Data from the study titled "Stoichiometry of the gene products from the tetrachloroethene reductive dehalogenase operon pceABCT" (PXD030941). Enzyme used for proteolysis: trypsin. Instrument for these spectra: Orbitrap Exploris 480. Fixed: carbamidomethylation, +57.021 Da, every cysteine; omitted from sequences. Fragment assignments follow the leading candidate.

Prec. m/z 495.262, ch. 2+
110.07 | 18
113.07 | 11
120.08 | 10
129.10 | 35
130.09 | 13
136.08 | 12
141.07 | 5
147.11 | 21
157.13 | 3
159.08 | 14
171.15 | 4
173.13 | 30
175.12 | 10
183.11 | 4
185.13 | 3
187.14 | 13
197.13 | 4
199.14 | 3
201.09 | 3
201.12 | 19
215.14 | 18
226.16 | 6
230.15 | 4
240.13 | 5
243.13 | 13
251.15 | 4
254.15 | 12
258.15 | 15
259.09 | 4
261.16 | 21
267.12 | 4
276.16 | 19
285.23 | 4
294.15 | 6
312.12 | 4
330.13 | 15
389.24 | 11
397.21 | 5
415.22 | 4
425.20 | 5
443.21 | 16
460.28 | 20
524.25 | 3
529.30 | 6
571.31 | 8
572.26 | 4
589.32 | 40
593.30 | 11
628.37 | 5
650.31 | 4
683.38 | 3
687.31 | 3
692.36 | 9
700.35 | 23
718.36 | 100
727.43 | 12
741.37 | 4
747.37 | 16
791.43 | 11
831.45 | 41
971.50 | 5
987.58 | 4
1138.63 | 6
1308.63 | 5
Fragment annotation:
  129.10 y1-H2O+
  130.09 y1-NH3+
  141.07 b2-H2O+
  147.11 y1+
  157.13 int. AI-CO
  159.08 b2+
  185.13 int. AI
  187.14 int. TI-CO
  197.13 int. TI-H2O
  201.09 int. EA
  215.14 int. TI
  243.13 int. IE
  254.15 b3-H2O+
  258.15 y2-H2O+
  259.09 int. EE
  276.16 y2+
  312.12 int. EEA-H2O
  330.13 int. EEA
  389.24 y3+
  443.21 int. IEEA
  460.28 y4+
  571.31 y5-H2O+
  589.32 y5+
  700.35 y6-H2O+
  718.36 y6+
  831.45 y7+
ID: GTIEEAIEK (confidence 0.99)
Elemental formula: C42H72N10O17 | Calculated monoisotopic mass: 988.5077 Da | Share of listed intensity explained: 61% | Residues the ladder does not order: G1-T2